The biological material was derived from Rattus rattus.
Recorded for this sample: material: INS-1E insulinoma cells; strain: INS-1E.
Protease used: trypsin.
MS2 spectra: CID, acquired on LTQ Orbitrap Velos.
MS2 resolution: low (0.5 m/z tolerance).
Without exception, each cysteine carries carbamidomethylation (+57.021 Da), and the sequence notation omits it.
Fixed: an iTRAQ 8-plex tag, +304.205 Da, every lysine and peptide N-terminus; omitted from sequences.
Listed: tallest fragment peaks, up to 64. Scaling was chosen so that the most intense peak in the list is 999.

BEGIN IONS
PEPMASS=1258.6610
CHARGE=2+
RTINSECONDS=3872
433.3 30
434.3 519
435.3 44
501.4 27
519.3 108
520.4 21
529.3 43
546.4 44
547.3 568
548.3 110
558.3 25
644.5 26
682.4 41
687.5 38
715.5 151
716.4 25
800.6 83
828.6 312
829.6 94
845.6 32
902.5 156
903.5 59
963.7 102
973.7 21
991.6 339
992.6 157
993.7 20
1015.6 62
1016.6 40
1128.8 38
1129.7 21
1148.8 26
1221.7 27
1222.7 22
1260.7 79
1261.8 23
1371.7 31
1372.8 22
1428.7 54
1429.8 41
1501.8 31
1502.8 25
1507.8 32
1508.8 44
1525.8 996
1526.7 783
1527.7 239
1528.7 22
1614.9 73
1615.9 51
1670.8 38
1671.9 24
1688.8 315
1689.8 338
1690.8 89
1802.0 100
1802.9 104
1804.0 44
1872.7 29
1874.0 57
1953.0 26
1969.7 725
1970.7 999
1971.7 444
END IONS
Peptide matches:
#1 EIPALYPGDQLLGYCSLFR | 99%
PTMs: only the fixed ones
Formula: C109[13C]7H178N27[15N]O32S
Share of listed intensity explained: 67%
Bonds covered: 12 of 18
Observed mass: 2515.307 Da
Explained peaks:
434.3	b1
519.3	a2
529.3	b2-H2O
547.3	b2
548.3	b2 isotope
644.5	b3
682.4	y5
687.5	a4
715.5	b4
716.4	b4 isotope
800.6	a5
828.6	b5
829.6	b5 isotope
845.6	y6
902.5	y7
903.5	y7 isotope
963.7	a6
973.7	b6-H2O
991.6	b6
992.6	b6 isotope
1015.6	y8
1016.6	y8 isotope
1260.7	b9
1261.8	b9 isotope
1428.7	y12
1429.8	y12 isotope
1501.8	b11
1502.8	b11 isotope
1507.8	y13-H2O
1508.8	y13-NH3
1525.8	y13
1526.7	y13 isotope
1614.9	b12
1615.9	b12 isotope
1670.8	y14-H2O
1688.8	y14
1689.8	y14 isotope
1802.0	y15
1802.9	y15 isotope
1953.0	y17-NH3